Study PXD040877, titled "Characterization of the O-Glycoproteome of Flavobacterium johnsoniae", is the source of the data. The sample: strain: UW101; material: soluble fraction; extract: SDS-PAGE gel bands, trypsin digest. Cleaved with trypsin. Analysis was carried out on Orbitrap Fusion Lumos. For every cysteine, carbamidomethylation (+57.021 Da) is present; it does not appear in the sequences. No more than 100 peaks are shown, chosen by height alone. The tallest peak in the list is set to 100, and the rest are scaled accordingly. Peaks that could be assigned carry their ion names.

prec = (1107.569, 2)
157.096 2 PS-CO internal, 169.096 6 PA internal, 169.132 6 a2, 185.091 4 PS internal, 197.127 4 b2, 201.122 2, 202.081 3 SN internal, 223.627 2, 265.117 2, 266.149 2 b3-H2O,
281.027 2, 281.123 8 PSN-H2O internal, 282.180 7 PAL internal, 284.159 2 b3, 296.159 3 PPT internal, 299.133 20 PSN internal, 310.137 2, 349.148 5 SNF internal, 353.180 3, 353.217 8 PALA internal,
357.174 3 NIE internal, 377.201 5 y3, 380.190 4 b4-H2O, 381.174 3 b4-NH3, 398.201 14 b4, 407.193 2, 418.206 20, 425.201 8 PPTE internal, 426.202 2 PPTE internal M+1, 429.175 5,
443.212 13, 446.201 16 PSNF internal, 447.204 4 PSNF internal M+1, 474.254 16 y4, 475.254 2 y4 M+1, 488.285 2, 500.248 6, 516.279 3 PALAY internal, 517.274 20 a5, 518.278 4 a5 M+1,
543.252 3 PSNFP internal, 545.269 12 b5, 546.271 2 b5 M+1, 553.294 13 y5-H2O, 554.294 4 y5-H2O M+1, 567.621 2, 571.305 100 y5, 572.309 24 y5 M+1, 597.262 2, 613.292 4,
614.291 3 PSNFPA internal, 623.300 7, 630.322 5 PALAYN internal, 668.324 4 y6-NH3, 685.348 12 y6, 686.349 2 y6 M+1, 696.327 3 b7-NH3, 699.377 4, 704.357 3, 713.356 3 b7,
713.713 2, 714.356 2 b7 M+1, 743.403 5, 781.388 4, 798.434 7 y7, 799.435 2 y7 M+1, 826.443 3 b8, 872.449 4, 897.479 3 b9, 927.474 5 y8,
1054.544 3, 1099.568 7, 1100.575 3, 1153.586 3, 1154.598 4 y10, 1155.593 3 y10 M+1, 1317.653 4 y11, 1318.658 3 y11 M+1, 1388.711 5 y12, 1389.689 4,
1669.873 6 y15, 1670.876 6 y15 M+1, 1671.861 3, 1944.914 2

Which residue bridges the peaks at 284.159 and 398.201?
Gap of 114.042 observed, consistent with residue mass 114.043 for asparagine (N).

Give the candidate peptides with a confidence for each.
VPSNFPALAYNIELNPPTEK - 0.99

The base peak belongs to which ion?
That's y5 at m/z 571.305, in other words the last 5 residues (PPTEK), charge 1+.

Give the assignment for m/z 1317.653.
You are looking at y11 at m/z 1317.653, which corresponds to the last 11 residues (YNIELNPPTEK), charge 1+.

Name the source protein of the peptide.
Cytochrome-c peroxidase (Fjoh_5007, A5F9V9), residues 35 to 54.